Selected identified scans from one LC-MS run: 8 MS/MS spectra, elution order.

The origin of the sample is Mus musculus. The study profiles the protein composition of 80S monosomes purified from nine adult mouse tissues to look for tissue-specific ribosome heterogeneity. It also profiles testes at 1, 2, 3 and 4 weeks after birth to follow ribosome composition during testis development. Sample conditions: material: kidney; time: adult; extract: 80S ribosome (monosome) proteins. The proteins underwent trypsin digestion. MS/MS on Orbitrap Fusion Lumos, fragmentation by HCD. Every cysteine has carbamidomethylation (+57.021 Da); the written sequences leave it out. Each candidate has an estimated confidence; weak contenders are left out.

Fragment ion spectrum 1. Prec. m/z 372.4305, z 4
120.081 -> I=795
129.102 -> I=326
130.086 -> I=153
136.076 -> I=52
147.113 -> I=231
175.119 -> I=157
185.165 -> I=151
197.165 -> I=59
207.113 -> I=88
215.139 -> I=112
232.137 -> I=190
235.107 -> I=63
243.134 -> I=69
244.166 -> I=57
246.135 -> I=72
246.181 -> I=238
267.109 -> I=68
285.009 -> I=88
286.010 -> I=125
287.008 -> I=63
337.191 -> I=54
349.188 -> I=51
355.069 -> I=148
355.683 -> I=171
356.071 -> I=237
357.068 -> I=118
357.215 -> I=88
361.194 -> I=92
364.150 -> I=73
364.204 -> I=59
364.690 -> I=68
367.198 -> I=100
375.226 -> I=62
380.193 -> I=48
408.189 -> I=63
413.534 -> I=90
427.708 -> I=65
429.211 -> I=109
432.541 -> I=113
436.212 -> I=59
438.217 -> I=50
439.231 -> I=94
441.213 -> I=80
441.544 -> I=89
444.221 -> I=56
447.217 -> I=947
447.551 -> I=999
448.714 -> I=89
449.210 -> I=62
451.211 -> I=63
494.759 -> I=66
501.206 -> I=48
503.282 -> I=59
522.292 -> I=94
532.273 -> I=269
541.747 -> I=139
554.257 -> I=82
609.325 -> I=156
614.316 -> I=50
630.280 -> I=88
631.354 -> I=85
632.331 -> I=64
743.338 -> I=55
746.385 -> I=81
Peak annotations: 175.119 [y1], 439.231 [y3], 554.257 [y4], 355.683 [y5++], 448.714 [y7++], 541.747 [y9++], 413.534 [y10+++], 447.217 [y11+++], 444.221 [TRGE internal], 120.081 [immonium F], 136.076 [immonium Y], 447.551 [y11+++ iso1]
Sequences that fit:
  FTRGEADRDTYR	99%
Monoisotopic mass: 1485.6961 Da
Explained intensity: 41%
Measured neutral mass: 1485.693 Da
Probably co-isolated: KIEHSFEVK (3+, m/z 372.87): 147.113 [y1], 246.181 [y2], 375.226 [y3], 522.292 [y4], 609.325 [y5], 746.385 [y6]

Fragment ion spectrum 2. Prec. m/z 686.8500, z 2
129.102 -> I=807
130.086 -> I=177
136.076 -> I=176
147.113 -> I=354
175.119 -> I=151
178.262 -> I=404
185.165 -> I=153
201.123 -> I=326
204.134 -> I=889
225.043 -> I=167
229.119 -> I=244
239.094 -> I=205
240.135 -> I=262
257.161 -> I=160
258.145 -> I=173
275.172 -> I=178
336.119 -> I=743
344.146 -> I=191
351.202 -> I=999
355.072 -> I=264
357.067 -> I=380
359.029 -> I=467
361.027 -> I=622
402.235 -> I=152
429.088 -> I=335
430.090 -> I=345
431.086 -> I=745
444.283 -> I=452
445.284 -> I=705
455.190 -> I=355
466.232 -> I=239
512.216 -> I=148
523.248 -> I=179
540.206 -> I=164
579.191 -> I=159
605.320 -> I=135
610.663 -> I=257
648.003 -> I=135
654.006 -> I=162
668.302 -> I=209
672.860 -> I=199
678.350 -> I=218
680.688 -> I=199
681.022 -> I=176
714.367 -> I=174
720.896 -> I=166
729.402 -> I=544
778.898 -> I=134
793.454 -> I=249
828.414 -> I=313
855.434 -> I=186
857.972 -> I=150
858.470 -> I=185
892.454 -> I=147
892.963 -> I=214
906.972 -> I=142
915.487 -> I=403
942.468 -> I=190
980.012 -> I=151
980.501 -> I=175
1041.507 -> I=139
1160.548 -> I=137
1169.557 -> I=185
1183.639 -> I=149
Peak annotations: 147.113 [y1], 204.134 [y2], 1160.548 [y9], 855.434 [b7], 1041.507 [b8], 1169.557 [b9], 129.102 [y1-H2O], 130.086 [y1-NH3], 185.165 [a2], 678.350 [prec-NH3++]
Sequences that fit:
  LVNERNEWQGK	90%
Monoisotopic mass: 1371.6895 Da
Explained intensity: 18%
From protein: Golgin subfamily A member 2 (Golga2, Q921M4)
Measured neutral mass: 1371.685 Da

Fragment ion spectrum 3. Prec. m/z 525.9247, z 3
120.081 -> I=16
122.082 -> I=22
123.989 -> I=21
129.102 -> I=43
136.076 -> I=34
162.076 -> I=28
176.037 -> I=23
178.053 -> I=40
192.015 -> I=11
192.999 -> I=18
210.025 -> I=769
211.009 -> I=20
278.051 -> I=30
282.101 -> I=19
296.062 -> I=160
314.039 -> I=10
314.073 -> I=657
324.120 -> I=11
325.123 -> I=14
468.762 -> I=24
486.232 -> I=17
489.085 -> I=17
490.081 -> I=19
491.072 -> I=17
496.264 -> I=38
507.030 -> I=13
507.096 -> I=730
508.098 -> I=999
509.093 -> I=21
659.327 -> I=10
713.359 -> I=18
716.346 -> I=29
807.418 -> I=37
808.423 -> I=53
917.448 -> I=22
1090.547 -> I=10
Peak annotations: 486.232 [y4], 713.359 [y6], 917.448 [y8], 496.264 [b5], 659.327 [b6], 716.346 [b7], 1090.547 [b10], 129.102 [y1-H2O], 120.081 [immonium F], 136.076 [immonium Y]
Sequences that fit:
  RGPQGYGFNLHSDK	90%
Monoisotopic mass: 1574.7590 Da
Explained intensity: 6%
From protein: Na(+)/H(+) exchange regulatory cofactor NHE-RF2 (Nherf2, Q9JHL1)
Measured neutral mass: 1574.752 Da

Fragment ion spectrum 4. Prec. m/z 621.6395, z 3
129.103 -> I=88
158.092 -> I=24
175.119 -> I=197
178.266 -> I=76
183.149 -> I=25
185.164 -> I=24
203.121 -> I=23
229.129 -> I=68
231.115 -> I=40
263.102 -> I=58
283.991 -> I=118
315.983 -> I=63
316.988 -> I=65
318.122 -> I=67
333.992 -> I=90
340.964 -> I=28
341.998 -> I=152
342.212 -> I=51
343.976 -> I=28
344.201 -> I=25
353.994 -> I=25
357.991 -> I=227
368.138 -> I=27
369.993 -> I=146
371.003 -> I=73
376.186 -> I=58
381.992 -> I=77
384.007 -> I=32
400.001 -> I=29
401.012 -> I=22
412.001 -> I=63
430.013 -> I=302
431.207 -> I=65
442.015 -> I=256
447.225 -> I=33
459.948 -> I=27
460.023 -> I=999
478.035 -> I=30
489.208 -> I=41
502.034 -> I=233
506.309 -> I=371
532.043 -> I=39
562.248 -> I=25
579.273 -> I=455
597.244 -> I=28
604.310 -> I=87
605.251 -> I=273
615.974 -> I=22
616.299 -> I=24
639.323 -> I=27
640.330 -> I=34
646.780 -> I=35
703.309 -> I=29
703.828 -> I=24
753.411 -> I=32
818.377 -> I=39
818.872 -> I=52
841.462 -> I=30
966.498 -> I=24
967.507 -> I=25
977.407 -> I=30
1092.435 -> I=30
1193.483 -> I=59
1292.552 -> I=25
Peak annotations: 175.119 [y1], 977.407 [y8], 489.208 [y8++], 1092.435 [y9], 1193.483 [y10], 597.244 [y10++], 1292.552 [y11], 646.780 [y11++], 818.377 [y14++], 158.092 [y1-NH3], 818.872 [y14++ iso1]
Sequences that fit:
  KVMVIVTDGESHDNYR	90%
Monoisotopic mass: 1861.8992 Da
Explained intensity: 10%
From protein: Integrin alpha-1 (Itga1, Q3V3R4)
Measured neutral mass: 1861.897 Da

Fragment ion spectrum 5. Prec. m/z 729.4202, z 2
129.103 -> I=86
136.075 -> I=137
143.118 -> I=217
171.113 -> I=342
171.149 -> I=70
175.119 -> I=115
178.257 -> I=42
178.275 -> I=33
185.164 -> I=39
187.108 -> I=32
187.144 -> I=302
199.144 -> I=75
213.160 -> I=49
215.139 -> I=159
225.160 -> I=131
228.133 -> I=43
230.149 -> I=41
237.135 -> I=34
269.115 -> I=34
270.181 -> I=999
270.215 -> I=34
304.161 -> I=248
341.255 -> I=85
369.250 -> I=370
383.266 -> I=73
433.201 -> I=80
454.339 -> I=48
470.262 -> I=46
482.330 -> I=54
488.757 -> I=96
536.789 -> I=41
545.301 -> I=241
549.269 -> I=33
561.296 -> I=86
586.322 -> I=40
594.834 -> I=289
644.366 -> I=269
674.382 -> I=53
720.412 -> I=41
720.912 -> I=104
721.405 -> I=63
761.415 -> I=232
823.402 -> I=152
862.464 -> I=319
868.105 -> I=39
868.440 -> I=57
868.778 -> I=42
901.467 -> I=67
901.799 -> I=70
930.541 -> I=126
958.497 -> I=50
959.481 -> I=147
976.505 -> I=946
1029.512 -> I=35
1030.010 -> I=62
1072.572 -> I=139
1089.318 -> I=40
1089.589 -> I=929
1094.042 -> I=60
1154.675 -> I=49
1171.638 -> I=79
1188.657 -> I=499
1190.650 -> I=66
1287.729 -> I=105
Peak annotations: 175.119 [y1], 304.161 [y2], 433.201 [y3], 561.296 [y4], 674.382 [y5], 761.415 [y6], 862.464 [y7], 976.505 [y8], 488.757 [y8++], 1089.589 [y9], 545.301 [y9++], 1188.657 [y10], 594.834 [y10++], 1287.729 [y11], 644.366 [y11++], 171.113 [b2], 270.181 [b3], 369.250 [b4], 482.330 [b5], 1154.675 [b11], 958.497 [y8-H2O], 959.481 [y8-NH3], 1072.572 [y9-NH3], 536.789 [y9-NH3++], 1171.638 [y10-NH3], 586.322 [y10-NH3++], 143.118 [a2], 341.255 [a4], 454.339 [a5], 720.412 [prec-H2O++], 720.912 [prec-NH3++], 171.149 [VV-CO internal], 185.164 [IV-CO internal], 199.144 [VV internal], 213.160 [IV internal], 228.133 [LN internal]
Sequences that fit:
  GIVVLNTSLKEER	99%
Monoisotopic mass: 1456.8249 Da
Explained intensity: 78%
From protein: Aldo-keto reductase family 1 member C21 (Akr1c21, Q91WR5)
Measured neutral mass: 1456.826 Da

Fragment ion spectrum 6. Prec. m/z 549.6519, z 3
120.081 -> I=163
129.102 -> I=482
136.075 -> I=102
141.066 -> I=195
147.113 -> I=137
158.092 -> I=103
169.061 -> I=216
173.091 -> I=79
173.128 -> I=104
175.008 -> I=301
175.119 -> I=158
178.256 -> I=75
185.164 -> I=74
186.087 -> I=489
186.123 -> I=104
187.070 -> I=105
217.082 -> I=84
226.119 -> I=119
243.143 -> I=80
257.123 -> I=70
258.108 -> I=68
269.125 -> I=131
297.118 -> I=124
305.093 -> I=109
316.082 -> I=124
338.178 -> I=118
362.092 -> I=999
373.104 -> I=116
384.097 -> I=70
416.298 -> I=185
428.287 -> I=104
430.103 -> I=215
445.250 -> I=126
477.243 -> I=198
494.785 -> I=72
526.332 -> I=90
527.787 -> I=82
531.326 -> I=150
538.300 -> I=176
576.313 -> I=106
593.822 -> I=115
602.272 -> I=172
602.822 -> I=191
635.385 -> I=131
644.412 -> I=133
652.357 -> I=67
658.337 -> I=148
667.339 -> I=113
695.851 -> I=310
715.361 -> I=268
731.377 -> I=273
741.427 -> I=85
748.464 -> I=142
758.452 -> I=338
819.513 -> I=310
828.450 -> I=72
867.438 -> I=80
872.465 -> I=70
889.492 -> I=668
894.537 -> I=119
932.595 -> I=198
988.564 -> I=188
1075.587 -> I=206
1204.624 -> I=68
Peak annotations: 147.113 [y1], 635.385 [y5], 748.464 [y6], 819.513 [y7], 932.595 [y8], 186.123 [b2], 602.272 [b6], 715.361 [b7], 828.450 [b8], 129.102 [y1-H2O], 120.081 [immonium F]
Sequences that fit:
  GKSEAEILAINKVFK	99%
Monoisotopic mass: 1645.9403 Da
Explained intensity: 20%
From protein: Acylcarnitine hydrolase (Ces2c, Q91WG0)
Measured neutral mass: 1645.934 Da
Probably co-isolated: ANAGEESVMNLDKLR (3+, m/z 549.61): 175.119 [y1], 186.087 [b2], 257.123 [b3], 416.298 [y3], 531.326 [y4], 644.412 [y5], 758.452 [y6], 889.492 [y7], 988.564 [y8], 1075.587 [y9]

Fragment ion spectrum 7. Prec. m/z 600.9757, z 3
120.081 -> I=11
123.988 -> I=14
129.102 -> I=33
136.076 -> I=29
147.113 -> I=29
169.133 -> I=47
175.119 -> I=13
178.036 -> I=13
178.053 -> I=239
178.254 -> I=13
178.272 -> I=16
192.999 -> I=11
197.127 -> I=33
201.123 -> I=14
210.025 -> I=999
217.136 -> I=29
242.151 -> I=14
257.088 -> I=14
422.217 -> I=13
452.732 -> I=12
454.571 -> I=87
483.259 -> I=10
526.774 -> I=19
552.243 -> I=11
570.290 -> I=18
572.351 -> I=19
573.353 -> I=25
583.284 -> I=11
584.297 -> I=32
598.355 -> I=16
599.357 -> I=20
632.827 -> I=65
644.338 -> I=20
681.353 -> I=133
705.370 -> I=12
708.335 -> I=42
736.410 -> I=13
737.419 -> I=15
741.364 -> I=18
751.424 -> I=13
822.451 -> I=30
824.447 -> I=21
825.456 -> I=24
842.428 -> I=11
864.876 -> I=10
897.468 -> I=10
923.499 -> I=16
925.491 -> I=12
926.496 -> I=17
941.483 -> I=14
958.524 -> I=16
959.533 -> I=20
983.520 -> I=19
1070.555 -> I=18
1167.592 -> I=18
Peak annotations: 175.119 [y1], 552.243 [y4], 708.335 [y6], 452.732 [y8++], 242.151 [b2], 897.468 [b8], 644.338 [y6-CH4SO]
Sequences that fit:
  QLLQEEVGPVGVETM[Oxidation]R	90%
Monoisotopic mass: 1799.9087 Da
Explained intensity: 5%
From protein: Probable D-lactate dehydrogenase, mitochondrial (Ldhd, Q7TNG8)
Measured neutral mass: 1799.905 Da

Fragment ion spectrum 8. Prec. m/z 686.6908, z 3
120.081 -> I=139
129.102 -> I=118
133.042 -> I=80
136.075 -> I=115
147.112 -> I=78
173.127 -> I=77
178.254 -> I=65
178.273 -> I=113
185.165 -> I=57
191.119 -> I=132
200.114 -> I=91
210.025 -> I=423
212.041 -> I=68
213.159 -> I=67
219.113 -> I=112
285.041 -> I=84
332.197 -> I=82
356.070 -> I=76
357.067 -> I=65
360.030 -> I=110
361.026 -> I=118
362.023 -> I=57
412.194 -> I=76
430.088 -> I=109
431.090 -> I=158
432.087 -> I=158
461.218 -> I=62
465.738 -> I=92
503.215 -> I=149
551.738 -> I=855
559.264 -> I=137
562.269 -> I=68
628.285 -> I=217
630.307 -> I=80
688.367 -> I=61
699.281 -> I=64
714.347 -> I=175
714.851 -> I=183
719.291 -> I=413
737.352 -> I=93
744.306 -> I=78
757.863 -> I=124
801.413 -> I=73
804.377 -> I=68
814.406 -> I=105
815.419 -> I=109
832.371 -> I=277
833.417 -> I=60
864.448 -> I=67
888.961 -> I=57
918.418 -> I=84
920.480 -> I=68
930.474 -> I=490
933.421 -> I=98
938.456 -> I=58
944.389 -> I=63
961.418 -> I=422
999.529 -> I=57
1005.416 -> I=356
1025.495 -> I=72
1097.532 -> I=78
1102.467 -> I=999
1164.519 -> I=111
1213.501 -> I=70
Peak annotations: 801.413 [y7], 938.456 [y8], 1025.495 [y9], 630.307 [y11++], 714.347 [y13++], 757.863 [y14++], 814.406 [y15++], 920.480 [y17++], 219.113 [b2], 332.197 [b3], 461.218 [y8-NH3++], 191.119 [a2], 120.081 [immonium F], 136.075 [immonium Y], 714.851 [y13++ iso1]
Sequences that fit:
  AFIVLSPAYASHDPEALTR	90%
Monoisotopic mass: 2057.0582 Da
Explained intensity: 17%
From protein: Acyl-coenzyme A synthetase ACSM5, mitochondrial (Acsm5, Q8BGA8)
Measured neutral mass: 2057.051 Da